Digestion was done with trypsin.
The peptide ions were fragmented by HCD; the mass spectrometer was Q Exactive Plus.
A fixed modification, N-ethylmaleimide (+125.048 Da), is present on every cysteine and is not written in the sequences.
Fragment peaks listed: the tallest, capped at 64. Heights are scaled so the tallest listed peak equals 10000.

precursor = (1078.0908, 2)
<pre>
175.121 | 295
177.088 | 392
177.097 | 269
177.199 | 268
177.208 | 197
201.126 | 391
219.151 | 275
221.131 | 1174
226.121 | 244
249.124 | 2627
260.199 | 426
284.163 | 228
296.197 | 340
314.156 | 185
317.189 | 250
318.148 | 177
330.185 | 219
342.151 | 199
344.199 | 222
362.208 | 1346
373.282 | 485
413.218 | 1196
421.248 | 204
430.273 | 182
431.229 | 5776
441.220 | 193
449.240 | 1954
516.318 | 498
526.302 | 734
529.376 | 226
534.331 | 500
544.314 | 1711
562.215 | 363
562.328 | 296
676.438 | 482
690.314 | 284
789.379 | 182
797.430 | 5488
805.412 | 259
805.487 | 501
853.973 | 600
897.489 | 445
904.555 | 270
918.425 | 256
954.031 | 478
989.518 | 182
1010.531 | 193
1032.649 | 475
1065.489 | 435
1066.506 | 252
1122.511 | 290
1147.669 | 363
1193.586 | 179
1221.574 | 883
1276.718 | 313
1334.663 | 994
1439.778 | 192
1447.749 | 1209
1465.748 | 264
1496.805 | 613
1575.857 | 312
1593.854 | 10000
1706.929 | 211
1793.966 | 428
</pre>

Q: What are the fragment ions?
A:
mz,ion
260.199,y2 +IK
373.282,y3 +L
529.376,y5 +GV
676.438,y6 +F
805.487,y7 +E
904.555,y8 +V
1032.649,y9 +K
1147.669,y10 +D
1276.718,y11 +E
1439.778,y12 +Y
1496.805,y13 +G
1593.854,y14 +P
797.430,y14++
1706.929,y15 +I
853.973,y15++
1793.966,y16 +S
897.489,y16++
954.031,y17++ +L
249.124,b2 +TF
362.208,b3 +L
449.240,b4 +S
562.328,b5 +I
1575.857,y14-H2O
344.199,b3-H2O
431.229,b4-H2O
544.314,b5-H2O
221.131,a2
421.248,a4
534.331,a5
201.126,int. LS
318.148,int. PGY
562.215,int. PGYED
690.314,int. PGYEDK

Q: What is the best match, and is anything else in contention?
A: TFLSIPGYEDKVEFGVLIK
Probability correct: 0.99